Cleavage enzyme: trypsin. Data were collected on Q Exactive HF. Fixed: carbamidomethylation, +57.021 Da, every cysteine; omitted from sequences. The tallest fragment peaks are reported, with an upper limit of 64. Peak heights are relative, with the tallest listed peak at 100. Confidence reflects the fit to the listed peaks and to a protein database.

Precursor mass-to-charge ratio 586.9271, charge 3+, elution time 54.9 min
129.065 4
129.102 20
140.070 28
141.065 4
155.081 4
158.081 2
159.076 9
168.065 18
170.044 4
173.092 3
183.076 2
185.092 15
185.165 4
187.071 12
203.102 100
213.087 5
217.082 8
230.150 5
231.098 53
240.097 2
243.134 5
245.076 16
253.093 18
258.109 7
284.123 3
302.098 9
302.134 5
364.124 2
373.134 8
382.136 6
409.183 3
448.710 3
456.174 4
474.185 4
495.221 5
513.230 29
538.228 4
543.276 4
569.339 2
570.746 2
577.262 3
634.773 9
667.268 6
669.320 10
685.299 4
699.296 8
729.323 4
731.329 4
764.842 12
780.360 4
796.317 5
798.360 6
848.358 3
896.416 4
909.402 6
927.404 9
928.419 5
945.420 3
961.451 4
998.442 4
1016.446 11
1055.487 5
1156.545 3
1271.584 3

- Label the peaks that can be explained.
  y(4) (513.230) | y(6) (669.320) | y(7) (798.360) | y(8) (927.404) | y(10) (1156.545) | y(11) (1271.584) | y(13)^2+ (729.323) | y(14)^2+ (764.842) | b(2) (231.098) | b(3) (302.134) | y(2)-18 (243.134) | y(4)-18 (495.221) | y(8)-18 (909.402) | b(2)-18 (213.087) | b(3)-18 (284.123) | a(2) (203.102) | int(AG) (129.065) | int(GE-28) (159.076) | int(GE) (187.071) | int(DT) (217.082) | int(TK) (230.150) | int(EAG-18) (240.097) | int(ED) (245.076) | int(HD) (253.093) | int(EAG) (258.109) | int(GED) (302.098) | int(HDE-18) (364.124) | int(AGED) (373.134) | int(HDE) (382.136) | int(GVHD) (409.183)

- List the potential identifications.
  TEAGEDTKEEGVHDEL (99%)

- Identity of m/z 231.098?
  What appears at m/z 231.098 is b(2), namely the first 2 residues (TE), charge 1+.